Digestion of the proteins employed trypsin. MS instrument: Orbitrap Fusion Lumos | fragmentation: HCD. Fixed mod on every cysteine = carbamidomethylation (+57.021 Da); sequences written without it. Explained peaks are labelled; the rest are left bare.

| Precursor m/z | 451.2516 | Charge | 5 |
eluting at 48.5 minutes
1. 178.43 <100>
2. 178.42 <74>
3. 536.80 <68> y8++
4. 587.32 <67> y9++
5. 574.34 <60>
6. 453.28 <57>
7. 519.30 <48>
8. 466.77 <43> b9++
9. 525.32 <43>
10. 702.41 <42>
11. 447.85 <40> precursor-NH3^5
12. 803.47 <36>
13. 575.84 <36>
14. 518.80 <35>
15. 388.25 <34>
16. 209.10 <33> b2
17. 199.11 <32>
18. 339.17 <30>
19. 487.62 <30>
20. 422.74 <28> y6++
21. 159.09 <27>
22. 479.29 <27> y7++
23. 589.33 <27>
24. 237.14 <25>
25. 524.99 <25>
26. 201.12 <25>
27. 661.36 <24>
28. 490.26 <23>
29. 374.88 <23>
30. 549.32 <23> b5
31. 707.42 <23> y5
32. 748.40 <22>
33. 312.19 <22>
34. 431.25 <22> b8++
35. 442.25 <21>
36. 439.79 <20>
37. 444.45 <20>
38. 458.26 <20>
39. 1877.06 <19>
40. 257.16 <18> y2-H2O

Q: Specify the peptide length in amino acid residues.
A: The peptide is 19 residues long.

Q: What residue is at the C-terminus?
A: K, lysine.

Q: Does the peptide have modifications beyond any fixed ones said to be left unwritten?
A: Modifications to report: none.

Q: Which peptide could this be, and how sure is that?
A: AHLNIKSPAFTDLHLRYQK
ID confidence: almost certain

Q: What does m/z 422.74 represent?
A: The identity of the m/z 422.74 peak is y6++: the last 6 residues (HLRYQK), charge 2+.